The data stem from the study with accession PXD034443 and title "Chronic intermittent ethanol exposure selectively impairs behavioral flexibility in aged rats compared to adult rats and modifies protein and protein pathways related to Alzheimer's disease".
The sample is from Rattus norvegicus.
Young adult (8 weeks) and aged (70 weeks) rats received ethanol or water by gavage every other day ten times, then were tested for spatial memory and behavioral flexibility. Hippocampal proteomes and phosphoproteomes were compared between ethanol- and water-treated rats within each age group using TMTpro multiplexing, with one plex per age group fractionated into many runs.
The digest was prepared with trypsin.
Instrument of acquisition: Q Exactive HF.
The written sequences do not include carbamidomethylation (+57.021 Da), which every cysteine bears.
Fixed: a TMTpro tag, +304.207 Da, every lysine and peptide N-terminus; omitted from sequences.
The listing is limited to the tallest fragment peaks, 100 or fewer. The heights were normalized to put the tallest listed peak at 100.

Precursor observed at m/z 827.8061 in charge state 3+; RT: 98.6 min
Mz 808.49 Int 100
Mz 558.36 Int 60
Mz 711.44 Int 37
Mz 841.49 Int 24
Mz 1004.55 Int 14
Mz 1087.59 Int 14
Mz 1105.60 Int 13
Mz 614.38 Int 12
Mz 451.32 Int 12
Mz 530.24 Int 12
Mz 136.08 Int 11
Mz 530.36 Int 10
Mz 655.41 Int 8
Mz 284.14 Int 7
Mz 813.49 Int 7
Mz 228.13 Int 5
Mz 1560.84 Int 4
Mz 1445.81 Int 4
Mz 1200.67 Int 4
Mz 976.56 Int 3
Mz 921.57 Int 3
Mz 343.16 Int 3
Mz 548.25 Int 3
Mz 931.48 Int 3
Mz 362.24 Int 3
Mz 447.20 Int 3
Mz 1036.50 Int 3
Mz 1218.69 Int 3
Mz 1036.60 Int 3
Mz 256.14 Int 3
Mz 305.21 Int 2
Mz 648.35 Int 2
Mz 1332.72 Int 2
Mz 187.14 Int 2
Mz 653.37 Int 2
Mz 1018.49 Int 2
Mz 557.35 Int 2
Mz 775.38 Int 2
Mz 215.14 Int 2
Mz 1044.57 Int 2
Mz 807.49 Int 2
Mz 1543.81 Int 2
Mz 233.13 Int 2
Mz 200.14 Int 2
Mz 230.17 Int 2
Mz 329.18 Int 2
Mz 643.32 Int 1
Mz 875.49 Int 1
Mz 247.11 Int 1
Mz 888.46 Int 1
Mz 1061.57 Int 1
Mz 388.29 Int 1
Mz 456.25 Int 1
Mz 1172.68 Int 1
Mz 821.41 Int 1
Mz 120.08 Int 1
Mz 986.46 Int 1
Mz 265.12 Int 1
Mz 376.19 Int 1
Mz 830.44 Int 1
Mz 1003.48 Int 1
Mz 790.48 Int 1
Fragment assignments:
m/z 451.32: y1
m/z 614.38: y2
m/z 711.44: y3
m/z 808.49: y4
m/z 921.57: y5
m/z 1036.60: y6
m/z 362.24: b1
m/z 558.36: b3
m/z 655.41: b4
m/z 841.49: b5
m/z 1004.55: b6
m/z 1105.60: b7
m/z 1218.69: b8
m/z 1332.72: b9
m/z 1445.81: b10
m/z 1560.84: b11
m/z 790.48: y4-18
m/z 1087.59: b7-18
m/z 1200.67: b8-18
m/z 1543.81: b11-17
m/z 530.36: a3
m/z 813.49: a5
m/z 976.56: a6
m/z 187.14: int TI-28
m/z 200.14: int IN-28
m/z 215.14: int TI
m/z 228.13: int IN
m/z 247.11: int YT-18
m/z 256.14: int PW-28
m/z 265.12: int YT
m/z 284.14: int PW
m/z 329.18: int TIN
m/z 343.16: int NLD
m/z 447.20: int PWY
m/z 456.25: int INLD
m/z 548.25: int PWYT
m/z 643.32: int PVPWY
m/z 775.38: int PWYTIN
m/z 136.08: immonium Y
m/z 305.21: whole tag
Proposed peptide: GPVPWYTINLDLPPYK
Probability correct: 0.99
PTMs: only the fixed ones
Elemental formula: C108[13C]14H183N21[15N]4O29
Monoisotopic mass: 2480.3965 Da
Precursor mass error: +0.0 ppm
Share of listed intensity explained: 90%
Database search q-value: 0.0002
Taxon: Rattus norvegicus
Measured neutral mass: 2480.396 Da
Order not shown by the fragments: P2-V3